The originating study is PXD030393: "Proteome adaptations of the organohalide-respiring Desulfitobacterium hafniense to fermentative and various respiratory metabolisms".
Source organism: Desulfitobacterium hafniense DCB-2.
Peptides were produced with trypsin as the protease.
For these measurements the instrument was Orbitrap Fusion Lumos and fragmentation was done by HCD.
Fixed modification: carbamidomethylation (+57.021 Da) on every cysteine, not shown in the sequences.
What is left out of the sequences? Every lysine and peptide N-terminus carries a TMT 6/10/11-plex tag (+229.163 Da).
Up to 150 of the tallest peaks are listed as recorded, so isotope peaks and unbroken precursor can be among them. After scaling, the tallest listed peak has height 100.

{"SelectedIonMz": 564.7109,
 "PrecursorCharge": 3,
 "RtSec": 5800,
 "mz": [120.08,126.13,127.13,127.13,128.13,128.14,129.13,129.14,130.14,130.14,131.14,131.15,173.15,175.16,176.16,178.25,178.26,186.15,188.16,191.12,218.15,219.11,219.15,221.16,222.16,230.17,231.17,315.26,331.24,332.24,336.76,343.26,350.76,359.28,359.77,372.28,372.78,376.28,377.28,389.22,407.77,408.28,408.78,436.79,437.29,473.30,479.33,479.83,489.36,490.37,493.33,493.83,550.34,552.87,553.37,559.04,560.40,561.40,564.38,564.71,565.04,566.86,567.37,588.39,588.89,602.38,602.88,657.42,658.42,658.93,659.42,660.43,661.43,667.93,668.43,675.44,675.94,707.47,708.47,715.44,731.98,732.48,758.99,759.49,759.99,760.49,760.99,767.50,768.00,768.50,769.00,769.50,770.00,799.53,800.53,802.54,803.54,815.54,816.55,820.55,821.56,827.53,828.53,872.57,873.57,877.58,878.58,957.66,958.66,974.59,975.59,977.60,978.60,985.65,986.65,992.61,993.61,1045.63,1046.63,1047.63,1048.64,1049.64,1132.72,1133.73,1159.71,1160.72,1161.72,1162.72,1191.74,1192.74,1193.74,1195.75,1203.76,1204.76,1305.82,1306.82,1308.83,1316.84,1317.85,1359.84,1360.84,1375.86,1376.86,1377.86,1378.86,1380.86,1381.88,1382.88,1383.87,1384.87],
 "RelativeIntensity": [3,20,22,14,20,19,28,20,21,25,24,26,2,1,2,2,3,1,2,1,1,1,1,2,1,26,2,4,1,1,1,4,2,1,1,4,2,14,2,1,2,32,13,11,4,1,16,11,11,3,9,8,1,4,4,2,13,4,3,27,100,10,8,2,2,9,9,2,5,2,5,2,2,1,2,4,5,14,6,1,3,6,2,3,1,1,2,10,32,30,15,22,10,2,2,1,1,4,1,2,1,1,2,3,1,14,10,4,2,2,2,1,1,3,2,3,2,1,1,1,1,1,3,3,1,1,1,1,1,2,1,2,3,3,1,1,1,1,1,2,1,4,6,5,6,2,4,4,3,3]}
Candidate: IKDGIFALK
Estimated confidence: confident
Elemental formula: C72[13C]12H141N14[15N]3O18
Calculated monoisotopic mass: 1691.0954 Da
Precursor mass error: +9.1 ppm
Backbone bonds with an ion: 8 of 8
Measured neutral mass: 1691.111 Da
Order taken from the database: none
Annotated peaks: y1 at 376.28, y2 at 489.36, y3 at 560.40, y4 at 707.47, y5 at 820.55, y6 at 877.58, y7 at 992.61, y8++ at 675.44, b1 at 343.26, b2++ at 350.76, b3 at 815.54, b3++ at 408.28, b4 at 872.57, b4++ at 436.79, b5 at 985.65, b5++ at 493.33, b6 at 1132.72, b6++ at 566.86, b7 at 1203.76, b7++ at 602.38, b8 at 1316.84, y7-H2O at 974.59, a1 at 315.26, a5 at 957.66, parent-NH3+++ at 559.04, parent+++ at 564.71, internal FA-CO at 191.12, internal FA at 219.11, internal GIFA at 389.22, internal KD at 473.30, F immonium at 120.08, tag ion at 230.17, tag reporter at 126.13, tag reporter at 127.13, tag reporter at 127.13, tag reporter at 128.13, tag reporter at 128.14, tag reporter at 129.13, tag reporter at 129.14, tag reporter at 130.14, tag reporter at 130.14, tag reporter at 131.14, tag reporter at 131.15, tag ion isotope at 231.17, y1 isotope at 377.28, b3++ isotope at 408.78, b4++ isotope at 437.29, y2 isotope at 490.37, b5++ isotope at 493.83, y3 isotope at 561.40, b6++ isotope at 567.37, b7++ isotope at 602.88, y8++ isotope at 675.94, y4 isotope at 708.47, b3 isotope at 816.55, y5 isotope at 821.56, b4 isotope at 873.57, y6 isotope at 878.58, a5 isotope at 958.66, y7-H2O isotope at 975.59, b5 isotope at 986.65, y7 isotope at 993.61, b6 isotope at 1133.73, b7 isotope at 1204.76, b8 isotope at 1317.85